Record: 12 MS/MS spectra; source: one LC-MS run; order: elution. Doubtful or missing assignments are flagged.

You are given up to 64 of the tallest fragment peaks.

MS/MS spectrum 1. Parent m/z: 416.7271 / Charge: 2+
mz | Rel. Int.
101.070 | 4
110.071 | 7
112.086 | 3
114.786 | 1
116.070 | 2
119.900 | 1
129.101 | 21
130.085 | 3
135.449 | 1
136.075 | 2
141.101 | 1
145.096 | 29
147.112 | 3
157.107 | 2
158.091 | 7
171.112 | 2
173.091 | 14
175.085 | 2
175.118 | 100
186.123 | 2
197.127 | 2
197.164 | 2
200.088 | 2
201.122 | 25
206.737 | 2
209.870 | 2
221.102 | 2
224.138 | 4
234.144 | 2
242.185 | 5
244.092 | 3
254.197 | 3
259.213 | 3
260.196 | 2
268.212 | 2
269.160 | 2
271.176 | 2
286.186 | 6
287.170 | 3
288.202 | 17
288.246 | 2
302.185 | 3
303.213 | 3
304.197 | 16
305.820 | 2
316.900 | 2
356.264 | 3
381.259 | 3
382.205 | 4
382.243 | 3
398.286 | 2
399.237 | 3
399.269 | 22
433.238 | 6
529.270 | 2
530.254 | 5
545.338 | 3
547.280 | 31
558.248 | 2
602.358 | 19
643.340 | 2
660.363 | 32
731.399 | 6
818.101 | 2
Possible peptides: none found

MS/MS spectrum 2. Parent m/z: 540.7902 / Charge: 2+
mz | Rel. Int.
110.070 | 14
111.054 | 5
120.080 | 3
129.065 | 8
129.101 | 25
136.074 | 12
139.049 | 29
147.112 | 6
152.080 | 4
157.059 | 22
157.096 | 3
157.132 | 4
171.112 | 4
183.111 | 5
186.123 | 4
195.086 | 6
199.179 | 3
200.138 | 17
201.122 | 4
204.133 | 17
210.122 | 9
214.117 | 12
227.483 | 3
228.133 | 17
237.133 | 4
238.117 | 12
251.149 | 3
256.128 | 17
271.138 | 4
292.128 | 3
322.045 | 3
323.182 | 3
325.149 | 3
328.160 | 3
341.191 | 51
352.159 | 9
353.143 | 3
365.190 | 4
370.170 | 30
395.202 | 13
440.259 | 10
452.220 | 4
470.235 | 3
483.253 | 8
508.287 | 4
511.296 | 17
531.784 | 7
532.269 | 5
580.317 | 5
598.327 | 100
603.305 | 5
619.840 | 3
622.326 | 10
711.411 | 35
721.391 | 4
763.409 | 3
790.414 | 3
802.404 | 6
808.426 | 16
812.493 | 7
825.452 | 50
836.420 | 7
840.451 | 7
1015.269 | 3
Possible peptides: {"[Acetyl]-GGVNISAVHGK": "85%", "another sequence or form": "15%"}
Chemical formula: C46H77N15O15
Calculated monoisotopic mass: 1079.5724 Da
Precursor mass error: -6.0 ppm
Protein match: coproporphyrinogen oxidase (Fjoh_0950, A5FLD4)
Peak assignments: 110.070 immonium H, 129.065 a2+, 129.101 y1-H2O+, 139.049 b2-H2O+, 147.112 y1+, 157.059 b2+, 157.096 int. GV, 171.112 int. AV, 183.111 int. IS-H2O, 186.123 y2-H2O+, 195.086 int. HG, 201.122 int. IS, 204.133 y2+, 214.117 int. VN, 228.133 a3+, 237.133 int. VH, 238.117 b3-H2O+, 256.128 b3+, 271.138 int. GVN, 323.182 y3-H2O+, 341.191 y3+, 352.159 b4-H2O+, 353.143 b4-NH3+, 365.190 int. AVHG, 370.170 b4+, 395.202 int. SAVH, 440.259 y4+, 483.253 b5+, 511.296 y5+, 531.784 p-H2O++, 580.317 y6-H2O+, 598.327 y6+, 711.411 y7+, 808.426 y8-NH3+, 825.452 y8+

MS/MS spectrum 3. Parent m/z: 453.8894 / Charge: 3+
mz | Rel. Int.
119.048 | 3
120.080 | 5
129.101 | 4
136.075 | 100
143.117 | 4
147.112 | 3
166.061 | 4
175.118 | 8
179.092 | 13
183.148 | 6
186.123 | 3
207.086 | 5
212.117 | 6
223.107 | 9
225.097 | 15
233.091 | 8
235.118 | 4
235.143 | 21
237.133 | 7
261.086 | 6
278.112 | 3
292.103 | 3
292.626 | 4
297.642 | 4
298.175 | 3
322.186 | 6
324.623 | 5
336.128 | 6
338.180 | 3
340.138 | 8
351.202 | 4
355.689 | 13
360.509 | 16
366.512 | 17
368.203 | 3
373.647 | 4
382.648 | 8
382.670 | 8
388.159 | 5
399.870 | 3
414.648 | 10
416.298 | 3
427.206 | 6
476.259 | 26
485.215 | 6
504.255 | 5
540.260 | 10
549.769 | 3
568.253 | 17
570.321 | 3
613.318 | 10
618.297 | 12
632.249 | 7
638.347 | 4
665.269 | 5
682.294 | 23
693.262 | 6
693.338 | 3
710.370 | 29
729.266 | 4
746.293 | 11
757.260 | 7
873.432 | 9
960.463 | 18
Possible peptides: {"YVHSYPHSWR[Dimethyl]": "75%", "another sequence or form": "25%"}
Peak assignments: 136.075 immonium Y, 186.123 y1-NH3+, 207.086 int. HS-H2O, 225.097 int. HS, 235.118 int. PH, 235.143 a2+, 237.133 int. VH, 355.689 y5++, 366.512 y8+++, 388.159 int. HSY, 476.259 y3+, 485.215 int. HSYP, 540.260 y8-H2O++, 613.318 y4+, 693.338 y5-NH3+, 710.370 y5+, 873.432 y6+, 960.463 y7+

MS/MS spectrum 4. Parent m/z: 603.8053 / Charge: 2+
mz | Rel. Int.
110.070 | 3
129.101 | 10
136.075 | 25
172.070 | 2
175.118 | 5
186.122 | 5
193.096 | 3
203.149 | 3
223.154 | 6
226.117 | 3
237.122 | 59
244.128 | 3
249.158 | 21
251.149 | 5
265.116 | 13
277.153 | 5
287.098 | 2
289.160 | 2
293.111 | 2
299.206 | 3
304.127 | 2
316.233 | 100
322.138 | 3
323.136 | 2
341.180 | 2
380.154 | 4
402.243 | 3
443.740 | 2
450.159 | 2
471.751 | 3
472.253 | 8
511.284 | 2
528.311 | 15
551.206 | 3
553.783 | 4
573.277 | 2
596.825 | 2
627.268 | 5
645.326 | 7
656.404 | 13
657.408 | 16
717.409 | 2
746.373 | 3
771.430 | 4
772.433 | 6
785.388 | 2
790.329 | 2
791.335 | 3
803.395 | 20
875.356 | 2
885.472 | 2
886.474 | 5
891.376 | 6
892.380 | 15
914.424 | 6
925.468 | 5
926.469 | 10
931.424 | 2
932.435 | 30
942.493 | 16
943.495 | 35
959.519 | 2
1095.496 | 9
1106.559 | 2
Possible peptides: {"TYGNDKPDIR[Dimethyl]": "90%"}
Chemical formula: C52H83N15O18
Calculated monoisotopic mass: 1205.6041 Da
Precursor mass error: -6.6 ppm
Protein match: Aspartate--tRNA ligase (aspS, A5FKJ2)
Peak assignments: 136.075 immonium Y, 172.070 int. GN, 186.122 y1-NH3+, 203.149 y1+, 237.122 a2+, 244.128 int. DK, 265.116 b2+, 287.098 int. GND, 299.206 y2-NH3+, 304.127 b3-H2O+, 316.233 y2+, 322.138 b3+, 341.180 int. DKP, 450.159 int. YGND, 471.751 y8++, 511.284 y4-NH3+, 528.311 y4+, 551.206 b5+, 656.404 y5+, 771.430 y6+, 885.472 y7+, 891.376 b8+, 925.468 y8-NH3+, 942.493 y8+

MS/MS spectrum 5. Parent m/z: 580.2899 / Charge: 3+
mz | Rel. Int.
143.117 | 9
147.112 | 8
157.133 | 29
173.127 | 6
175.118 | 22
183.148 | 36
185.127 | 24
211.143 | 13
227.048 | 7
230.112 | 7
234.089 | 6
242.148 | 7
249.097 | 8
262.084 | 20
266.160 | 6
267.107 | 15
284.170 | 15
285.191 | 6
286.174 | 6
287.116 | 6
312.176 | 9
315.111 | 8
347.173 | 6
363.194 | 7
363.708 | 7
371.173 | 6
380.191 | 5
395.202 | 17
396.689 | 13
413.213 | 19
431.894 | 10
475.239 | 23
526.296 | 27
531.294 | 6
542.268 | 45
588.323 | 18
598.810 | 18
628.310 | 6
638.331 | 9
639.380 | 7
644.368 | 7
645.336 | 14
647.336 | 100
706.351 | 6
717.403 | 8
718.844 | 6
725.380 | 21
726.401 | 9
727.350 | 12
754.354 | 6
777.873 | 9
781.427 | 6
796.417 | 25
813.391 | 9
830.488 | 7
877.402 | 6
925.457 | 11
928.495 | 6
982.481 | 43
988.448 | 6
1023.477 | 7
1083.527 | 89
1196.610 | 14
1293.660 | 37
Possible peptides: {"IATC[Carbamidomethyl]PITGEAHLYHR": "99%"}
Chemical formula: C76H119N23O22S
Calculated monoisotopic mass: 1737.8621 Da
Precursor mass error: -8.2 ppm
Protein match: Large ribosomal subunit protein bL32 (rpmF, A5FM90)
Peak assignments: 157.133 a2+, 175.118 y1+, 183.148 int. PI-CO, 185.127 b2+, 211.143 int. PI, 234.089 int. TC[Carbamidomethyl]-CO, 262.084 int. TC[Carbamidomethyl], 286.174 b3+, 312.176 y2+, 363.194 y5++, 371.173 int. C[Carbamidomethyl]PI, 475.239 y3+, 542.268 y9++, 588.323 y4+, 598.810 y10++, 638.331 b6-H2O+, 647.336 y11++, 718.844 y12-NH3++, 725.380 y5+, 727.350 y12++, 777.873 y13++, 796.417 y6+, 813.391 y14++, 925.457 y7+, 982.481 y8+, 1083.527 y9+, 1196.610 y10+, 1293.660 y11+

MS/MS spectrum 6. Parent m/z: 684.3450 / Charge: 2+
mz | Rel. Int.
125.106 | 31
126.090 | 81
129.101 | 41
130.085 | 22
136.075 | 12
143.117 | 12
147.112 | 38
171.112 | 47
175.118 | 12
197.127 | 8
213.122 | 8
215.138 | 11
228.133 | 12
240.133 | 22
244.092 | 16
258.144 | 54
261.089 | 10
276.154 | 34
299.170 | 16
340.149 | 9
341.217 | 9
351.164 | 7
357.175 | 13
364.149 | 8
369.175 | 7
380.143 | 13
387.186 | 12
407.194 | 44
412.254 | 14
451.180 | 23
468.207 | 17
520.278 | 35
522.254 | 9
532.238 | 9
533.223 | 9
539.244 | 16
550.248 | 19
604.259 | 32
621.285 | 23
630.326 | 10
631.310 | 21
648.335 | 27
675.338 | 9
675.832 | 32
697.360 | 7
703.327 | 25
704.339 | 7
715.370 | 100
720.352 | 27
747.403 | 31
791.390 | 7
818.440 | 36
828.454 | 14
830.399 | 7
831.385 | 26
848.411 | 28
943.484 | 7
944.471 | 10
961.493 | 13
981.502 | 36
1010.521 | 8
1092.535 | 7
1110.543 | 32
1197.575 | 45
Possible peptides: {"[Acetyl]-KSEYAVQLMEK": "90%"}
Chemical formula: C60H98N14O20S
Calculated monoisotopic mass: 1366.6803 Da
Precursor mass error: -3.5 ppm
Protein match: Small ribosomal subunit protein uS4 (rpsD, A5FN16)
Peak assignments: 129.101 y1-H2O+, 130.085 y1-NH3+, 136.075 immonium Y, 143.117 a1+, 147.112 y1+, 171.112 b1+, 228.133 int. VQ, 240.133 b2-H2O+, 258.144 b2+, 261.089 int. ME, 276.154 y2+, 299.170 int. AVQ, 341.217 int. VQL, 364.149 int. EYA, 369.175 b3-H2O+, 380.143 int. SEY, 387.186 b3+, 407.194 y3+, 412.254 int. AVQL, 451.180 int. SEYA, 520.278 y4+, 522.254 a4+, 532.238 b4-H2O+, 533.223 b4-NH3+, 550.248 b4+, 604.259 b5-NH3+, 621.285 b5+, 630.326 y5-H2O+, 631.310 y5-NH3+, 648.335 y5+, 675.338 p-H2O++, 675.832 p-NH3++, 703.327 b6-NH3+, 720.352 b6+, 747.403 y6+, 818.440 y7+, 830.399 b7-H2O+, 831.385 b7-NH3+, 848.411 b7+, 943.484 b8-H2O+, 944.471 b8-NH3+, 961.493 b8+, 981.502 y8+, 1092.535 b9+, 1110.543 y9+, 1197.575 y10+

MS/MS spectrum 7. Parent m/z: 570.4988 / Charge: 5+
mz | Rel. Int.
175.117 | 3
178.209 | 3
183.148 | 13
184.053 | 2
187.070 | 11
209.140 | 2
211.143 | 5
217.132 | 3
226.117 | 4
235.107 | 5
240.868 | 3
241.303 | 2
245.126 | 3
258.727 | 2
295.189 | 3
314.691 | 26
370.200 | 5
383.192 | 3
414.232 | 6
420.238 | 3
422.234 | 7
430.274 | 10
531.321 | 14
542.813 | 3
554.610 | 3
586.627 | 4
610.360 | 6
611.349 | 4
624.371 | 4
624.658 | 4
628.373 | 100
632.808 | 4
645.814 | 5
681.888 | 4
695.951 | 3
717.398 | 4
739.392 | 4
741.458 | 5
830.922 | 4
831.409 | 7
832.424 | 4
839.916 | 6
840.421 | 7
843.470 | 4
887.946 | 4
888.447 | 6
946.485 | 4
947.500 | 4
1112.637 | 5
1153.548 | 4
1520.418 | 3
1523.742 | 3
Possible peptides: {"ADFPIGDKLN[Deamidated]GEIDHIENKIPTAIAR": "90%"}
Chemical formula: C126H202N34O41
Calculated monoisotopic mass: 2847.4767 Da
Precursor mass error: -6.7 ppm
Protein match: Fused isobutyryl-CoA mutase (icmF, A5FHG1)
Peak assignments: 175.117 y1+, 183.148 int. PI-CO, 187.070 b2+, 211.143 int. PI, 217.132 int. FP-CO, 245.126 int. FP, 314.691 y6++, 383.192 int. PIGD, 414.232 int. IGDK, 430.274 y4+, 531.321 y5+, 610.360 y6-H2O+, 611.349 y6-NH3+, 624.371 int. PIGDKL, 628.373 y6+, 681.888 y12++, 741.458 y7+, 946.485 y17++, 1112.637 y10+

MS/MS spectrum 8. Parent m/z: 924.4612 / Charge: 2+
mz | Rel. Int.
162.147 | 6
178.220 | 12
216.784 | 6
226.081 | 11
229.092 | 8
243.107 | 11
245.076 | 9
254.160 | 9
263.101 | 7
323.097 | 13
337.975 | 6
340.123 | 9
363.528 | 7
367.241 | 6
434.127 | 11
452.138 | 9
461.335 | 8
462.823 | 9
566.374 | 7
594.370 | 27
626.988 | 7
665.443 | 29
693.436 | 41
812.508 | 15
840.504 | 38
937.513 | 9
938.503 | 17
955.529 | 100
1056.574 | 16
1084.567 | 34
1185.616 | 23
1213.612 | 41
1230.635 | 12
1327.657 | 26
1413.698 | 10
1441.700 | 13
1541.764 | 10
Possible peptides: {"RPLLNVFDEENNQFL": "99%"}
Chemical formula: C83H126N22O26
Calculated monoisotopic mass: 1846.9214 Da
Precursor mass error: -7.3 ppm
Protein match: Pyrrolo-quinoline quinone repeat domain-containing protein (Fjoh_0237, A5FNF3)
Peak assignments: 229.092 int. NN, 243.107 int. NQ, 245.076 int. DE, 254.160 b2+, 263.101 int. FD, 367.241 b3+, 566.374 a5+, 594.370 b5+, 665.443 a6+, 693.436 b6+, 812.508 a7+, 840.504 b7+, 937.513 b8-H2O+, 938.503 b8-NH3+, 955.529 b8+, 1056.574 a9+, 1084.567 b9+, 1185.616 a10+, 1213.612 b10+, 1327.657 b11+, 1413.698 a12+, 1441.700 b12+

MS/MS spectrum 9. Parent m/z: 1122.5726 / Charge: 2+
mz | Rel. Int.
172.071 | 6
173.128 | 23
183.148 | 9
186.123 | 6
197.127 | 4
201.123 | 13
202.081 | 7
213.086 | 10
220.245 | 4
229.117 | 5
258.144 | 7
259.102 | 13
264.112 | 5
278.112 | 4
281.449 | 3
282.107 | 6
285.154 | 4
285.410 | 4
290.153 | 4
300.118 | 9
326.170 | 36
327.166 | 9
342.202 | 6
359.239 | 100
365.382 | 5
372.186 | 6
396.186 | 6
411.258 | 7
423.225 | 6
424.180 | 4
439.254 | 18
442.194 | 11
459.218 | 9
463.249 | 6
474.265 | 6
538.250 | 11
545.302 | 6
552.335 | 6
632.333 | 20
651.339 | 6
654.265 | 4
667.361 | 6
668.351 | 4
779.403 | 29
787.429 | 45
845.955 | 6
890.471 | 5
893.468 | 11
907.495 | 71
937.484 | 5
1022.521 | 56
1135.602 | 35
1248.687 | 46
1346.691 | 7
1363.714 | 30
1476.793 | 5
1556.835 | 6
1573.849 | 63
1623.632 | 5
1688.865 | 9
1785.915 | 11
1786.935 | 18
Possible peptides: {"SLGNSPDPLDLIDKFSADGVR[Dimethyl]": "90%"}
Chemical formula: C98H158N26O34
Calculated monoisotopic mass: 2243.1434 Da
Precursor mass error: -5.7 ppm
Protein match: Valine--tRNA ligase (valS, A5FHM0)
Peak assignments: 172.071 int. GN, 173.128 a2+, 186.123 y1-NH3+, 201.123 b2+, 202.081 int. NS, 213.086 int. PD, 229.117 int. LD, 258.144 b3+, 259.102 int. GNS, 282.107 int. SPD-H2O, 285.154 int. LGN, 300.118 int. SPD, 326.170 int. DPL, 342.202 int. LDL, 359.239 y3+, 372.186 b4+, 423.225 int. PDPL, 439.254 int. PLDL, 442.194 b5-NH3+, 459.218 b5+, 474.265 y4+, 538.250 int. PDPLD, 545.302 y5+, 552.335 int. PLDLI, 632.333 y6+, 654.265 b7-NH3+, 667.361 int. PLDLID, 779.403 y7+, 787.429 y14++, 890.471 y8-NH3+, 893.468 y16++, 907.495 y8+, 1022.521 y9+, 1135.602 y10+, 1248.687 y11+, 1346.691 y12-NH3+, 1363.714 y12+, 1476.793 y13+, 1556.835 y14-NH3+, 1573.849 y14+, 1688.865 y15+, 1785.915 y16+

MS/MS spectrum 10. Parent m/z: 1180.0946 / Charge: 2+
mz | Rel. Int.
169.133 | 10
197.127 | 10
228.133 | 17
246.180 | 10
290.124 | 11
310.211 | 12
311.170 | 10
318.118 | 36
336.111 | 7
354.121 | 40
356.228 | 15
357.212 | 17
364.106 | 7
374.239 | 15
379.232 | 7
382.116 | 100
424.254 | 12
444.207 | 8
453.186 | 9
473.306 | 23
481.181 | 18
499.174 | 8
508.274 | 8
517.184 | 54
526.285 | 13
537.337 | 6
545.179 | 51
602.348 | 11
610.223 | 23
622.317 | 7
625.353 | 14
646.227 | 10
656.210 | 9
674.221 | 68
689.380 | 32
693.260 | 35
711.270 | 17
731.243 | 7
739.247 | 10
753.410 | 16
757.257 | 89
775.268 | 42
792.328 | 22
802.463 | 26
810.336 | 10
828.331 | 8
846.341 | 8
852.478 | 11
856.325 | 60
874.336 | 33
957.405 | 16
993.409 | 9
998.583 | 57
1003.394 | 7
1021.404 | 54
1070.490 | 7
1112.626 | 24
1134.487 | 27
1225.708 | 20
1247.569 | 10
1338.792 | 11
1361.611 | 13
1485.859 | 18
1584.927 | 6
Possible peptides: {"M[Oxidation]N[Ammonia-loss]HYETVFILNPVLSEVQVK": "65%", "MN[Ammonia-loss]H[Oxidation]YETVFILNPVLSEVQVK": "5%", "another sequence or form": "30%"}
The fragments leave the site open.
Peak assignments, taking the likeliest candidate: 169.133 int. PV-CO, 197.127 int. PV, 228.133 int. LN, 246.180 y2+, 310.211 int. PVL, 311.170 int. NPV, 318.118 b3-CH4SO+, 354.121 a3+, 356.228 y3-H2O+, 357.212 y3-NH3+, 364.106 b3-H2O+, 374.239 y3+, 382.116 b3+, 424.254 int. LNPV, 444.207 int. SEVQ, 473.306 y4+, 481.181 b4-CH4SO+, 517.184 a4+, 526.285 int. PVLSE, 545.179 b4+, 602.348 y5+, 610.223 b5-CH4SO+, 625.353 int. PVLSEV, 646.227 a5+, 656.210 b5-H2O+, 674.221 b5+, 689.380 y6+, 711.270 b6-CH4SO+, 757.257 b6-H2O+, 775.268 b6+, 802.463 y7+, 810.336 b7-CH4SO+, 846.341 a7+, 856.325 b7-H2O+, 874.336 b7+, 957.405 b8-CH4SO+, 993.409 a8+, 998.583 y9+, 1003.394 b8-H2O+, 1021.404 b8+, 1070.490 b9-CH4SO+, 1112.626 y10+, 1134.487 b9+, 1225.708 y11+, 1247.569 b10+, 1338.792 y12+, 1361.611 b11+, 1485.859 y13+, 1584.927 y14+

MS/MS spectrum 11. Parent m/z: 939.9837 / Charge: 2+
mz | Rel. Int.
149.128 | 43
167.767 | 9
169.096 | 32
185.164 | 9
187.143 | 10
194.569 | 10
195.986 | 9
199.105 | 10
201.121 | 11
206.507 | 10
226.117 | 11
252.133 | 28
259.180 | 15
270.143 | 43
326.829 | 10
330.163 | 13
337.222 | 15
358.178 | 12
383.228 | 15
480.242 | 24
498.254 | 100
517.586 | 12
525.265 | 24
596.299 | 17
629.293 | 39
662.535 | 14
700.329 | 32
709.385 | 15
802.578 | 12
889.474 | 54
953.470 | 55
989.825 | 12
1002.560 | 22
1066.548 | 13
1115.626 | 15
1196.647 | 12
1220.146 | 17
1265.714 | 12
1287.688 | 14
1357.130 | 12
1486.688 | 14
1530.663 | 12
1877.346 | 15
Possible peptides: {"[Delta:H(2)C(2)]-AATIDMAIIPM[Oxidation]LAGSSFK": "85%", "another sequence or form": "15%"}
Calculated monoisotopic mass: 1877.9631 Da
Precursor mass error: -5.5 ppm
Protein match: Elongation factor G (fusA, A5FMY3)
Peak assignments: 169.096 b2+, 252.133 b3-H2O+, 270.143 b3+, 330.163 int. TID, 358.178 int. IPM[Oxidation], 383.228 b4+, 480.242 b5-H2O+, 498.254 b5+, 525.265 y5+, 596.299 y6+, 629.293 b6+, 700.329 b7+, 709.385 y7+, 889.474 y9-CH4SO+, 953.470 y9+, 1002.560 y10-CH4SO+, 1066.548 y10+

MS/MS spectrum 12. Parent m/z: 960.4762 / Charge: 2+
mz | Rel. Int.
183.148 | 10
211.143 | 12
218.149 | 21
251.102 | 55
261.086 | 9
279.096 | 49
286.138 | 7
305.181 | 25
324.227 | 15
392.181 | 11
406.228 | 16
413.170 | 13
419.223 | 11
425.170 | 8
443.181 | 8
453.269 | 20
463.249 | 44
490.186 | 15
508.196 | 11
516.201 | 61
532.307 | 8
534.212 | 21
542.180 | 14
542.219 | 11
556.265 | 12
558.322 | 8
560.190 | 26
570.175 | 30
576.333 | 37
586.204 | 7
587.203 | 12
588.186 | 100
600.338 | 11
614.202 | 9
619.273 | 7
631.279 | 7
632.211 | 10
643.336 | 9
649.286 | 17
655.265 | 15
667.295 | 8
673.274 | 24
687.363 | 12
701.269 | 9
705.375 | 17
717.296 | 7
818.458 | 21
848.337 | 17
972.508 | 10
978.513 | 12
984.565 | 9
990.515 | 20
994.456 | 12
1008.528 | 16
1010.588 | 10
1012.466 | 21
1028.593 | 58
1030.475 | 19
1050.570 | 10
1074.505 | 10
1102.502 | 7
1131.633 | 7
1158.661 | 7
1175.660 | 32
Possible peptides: {"DYLTDLFPILELGTSAK and an aluminium ion in place of three protons (+23.958 Da), position not fixed by the fragments": "90%"}
Protein match: Isocitrate dehydrogenase [NADP] (Fjoh_2181, A5FHV4)
Peak assignments: 218.149 y2+, 251.102 a2+, 261.086 b2-H2O+, 279.096 b2+, 305.181 y3+, 324.227 int. PIL, 392.181 b3+, 406.228 y4+, 453.269 int. PILE, 463.249 y5+, 558.322 y6-H2O+, 576.333 y6+, 614.202 b5-H2O+, 632.211 b5+, 687.363 y7-H2O+, 705.375 y7+, 818.458 y8+, 1010.588 y10-H2O+, 1028.593 y10+, 1074.505 a9+, 1102.502 b9+, 1175.660 y11+

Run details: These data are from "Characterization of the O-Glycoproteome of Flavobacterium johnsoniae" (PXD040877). The specimen is from Flavobacterium johnsoniae UW101. The study characterises the O-glycoproteome of the gliding Bacteroidota bacterium Flavobacterium johnsoniae, identifying glycosylation sites and the major glycan structure. Cells were fractionated into membrane (cell envelope), soluble and culture fluid fractions. Each fraction was separated by SDS-PAGE into 12 bands and analysed. Experimental condition: strain: UW101; material: soluble fraction; extract: SDS-PAGE gel bands, trypsin digest. The protease used was trypsin. Instrument used: Orbitrap Fusion Lumos.